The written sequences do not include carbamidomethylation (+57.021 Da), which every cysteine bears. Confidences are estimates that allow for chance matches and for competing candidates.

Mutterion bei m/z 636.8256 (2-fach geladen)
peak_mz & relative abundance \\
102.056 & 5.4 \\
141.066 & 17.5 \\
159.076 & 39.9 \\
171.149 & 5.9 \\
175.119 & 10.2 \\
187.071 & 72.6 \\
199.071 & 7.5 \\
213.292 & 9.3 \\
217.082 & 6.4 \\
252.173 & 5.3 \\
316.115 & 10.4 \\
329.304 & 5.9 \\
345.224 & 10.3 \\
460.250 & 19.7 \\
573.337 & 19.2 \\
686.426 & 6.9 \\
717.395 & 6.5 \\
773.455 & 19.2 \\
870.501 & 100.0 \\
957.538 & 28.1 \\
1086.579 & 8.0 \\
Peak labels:
159.076,a2
175.119,y1
187.071,b2
199.071,internal-DT-H2O
217.082,internal-DT
870.501,y8
1086.579,y10
Leading candidate: DADTLGSLIDPR, probability 90%
Formula: C53H89N15O21 | Calculated monoisotopic mass: 1271.6357 Da | Intensity explained: 59% | Bonds covered: 3 of 11 | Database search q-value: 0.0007 | Source protein: site-specific DNA-methyltransferase (adenine-specific) (PWF71_12365, A0AAJ5SIH8) | Position in protein: 393-404 | Measured neutral mass: 1271.637 Da

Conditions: Species: Microbacterium sp. Sample conditions: strain: Viu2A. Digestion of the proteins employed trypsin. MS instrument: Q Exactive HF.